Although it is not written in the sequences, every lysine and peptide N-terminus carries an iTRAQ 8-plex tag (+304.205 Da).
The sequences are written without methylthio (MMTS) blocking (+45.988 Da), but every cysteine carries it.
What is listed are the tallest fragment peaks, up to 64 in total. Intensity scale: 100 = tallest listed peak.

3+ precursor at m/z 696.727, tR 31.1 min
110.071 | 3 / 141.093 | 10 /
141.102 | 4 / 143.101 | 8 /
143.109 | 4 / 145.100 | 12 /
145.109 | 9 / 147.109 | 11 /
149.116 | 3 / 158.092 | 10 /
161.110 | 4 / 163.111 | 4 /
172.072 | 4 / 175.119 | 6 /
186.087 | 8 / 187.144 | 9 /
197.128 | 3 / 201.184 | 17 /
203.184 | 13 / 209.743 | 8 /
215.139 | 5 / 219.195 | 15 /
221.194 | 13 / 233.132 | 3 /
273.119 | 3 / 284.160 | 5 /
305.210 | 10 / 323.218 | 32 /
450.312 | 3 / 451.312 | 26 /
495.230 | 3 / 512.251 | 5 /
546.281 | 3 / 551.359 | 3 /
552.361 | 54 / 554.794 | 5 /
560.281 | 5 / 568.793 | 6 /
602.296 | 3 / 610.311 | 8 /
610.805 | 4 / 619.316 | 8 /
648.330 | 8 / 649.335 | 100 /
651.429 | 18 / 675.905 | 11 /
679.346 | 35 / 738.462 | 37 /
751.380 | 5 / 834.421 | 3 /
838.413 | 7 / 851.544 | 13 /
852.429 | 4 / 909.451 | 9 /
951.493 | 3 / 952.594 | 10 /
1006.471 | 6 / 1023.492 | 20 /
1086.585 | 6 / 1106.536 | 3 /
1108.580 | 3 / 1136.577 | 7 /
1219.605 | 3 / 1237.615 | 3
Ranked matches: {"NASSSTGNITLSVTK": 0.99}
PTMs: only the fixed ones
Calculated mass: 2087.1684 Da
Bond coverage: 10 of 14
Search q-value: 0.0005
Measured neutral mass: 2087.159 Da
Order not fixed by the main ion series: N1-S5
Labelled peaks:
110.071 | 3 (none) / 141.093 | 10 (none) /
141.102 | 4 (none) / 143.101 | 8 (none) /
143.109 | 4 (none) / 145.100 | 12 (none) /
145.109 | 9 (none) / 147.109 | 11 (none) /
149.116 | 3 (none) / 158.092 | 10 (none) /
161.110 | 4 (none) / 163.111 | 4 (none) /
172.072 | 4 (none) / 175.119 | 6 (none) /
186.087 | 8 (none) / 187.144 | 9 (none) /
197.128 | 3 (none) / 201.184 | 17 (none) /
203.184 | 13 (none) / 209.743 | 8 (none) /
215.139 | 5 (none) / 219.195 | 15 (none) /
221.194 | 13 (none) / 233.132 | 3 (none) /
273.119 | 3 (int. TGN) / 284.160 | 5 (none) /
305.210 | 10 (intact tag) / 323.218 | 32 (none) /
450.312 | 3 (none) / 451.312 | 26 (y1) /
495.230 | 3 (none) / 512.251 | 5 (none) /
546.281 | 3 (none) / 551.359 | 3 (none) /
552.361 | 54 (y2) / 554.794 | 5 (none) /
560.281 | 5 (none) / 568.793 | 6 (none) /
602.296 | 3 (none) / 610.311 | 8 (none) /
610.805 | 4 (none) / 619.316 | 8 (none) /
648.330 | 8 (none) / 649.335 | 100 (none) /
651.429 | 18 (y3) / 675.905 | 11 (none) /
679.346 | 35 (none) / 738.462 | 37 (y4) /
751.380 | 5 (b5) / 834.421 | 3 (b6-H2O) /
838.413 | 7 (none) / 851.544 | 13 (y5) /
852.429 | 4 (b6) / 909.451 | 9 (b7) /
951.493 | 3 (none) / 952.594 | 10 (y6) /
1006.471 | 6 (b8-NH3) / 1023.492 | 20 (b8) /
1086.585 | 6 (none) / 1106.536 | 3 (none) /
1108.580 | 3 (a9) / 1136.577 | 7 (b9) /
1219.605 | 3 (b10-H2O) / 1237.615 | 3 (b10)

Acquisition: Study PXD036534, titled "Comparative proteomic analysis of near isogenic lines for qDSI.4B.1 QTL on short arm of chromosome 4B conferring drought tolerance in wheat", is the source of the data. Sample: Triticum aestivum. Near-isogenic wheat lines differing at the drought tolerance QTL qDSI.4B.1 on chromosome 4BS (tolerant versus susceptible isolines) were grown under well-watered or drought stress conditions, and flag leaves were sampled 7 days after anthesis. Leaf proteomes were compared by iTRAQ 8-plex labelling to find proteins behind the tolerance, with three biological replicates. The sample: strain: near-isogenic line pair qDSI.4B.1-8; material: flag leaf; time: 7 days after anthesis; fraction: 8. Digestion: trypsin. Data acquired on Q Exactive HF.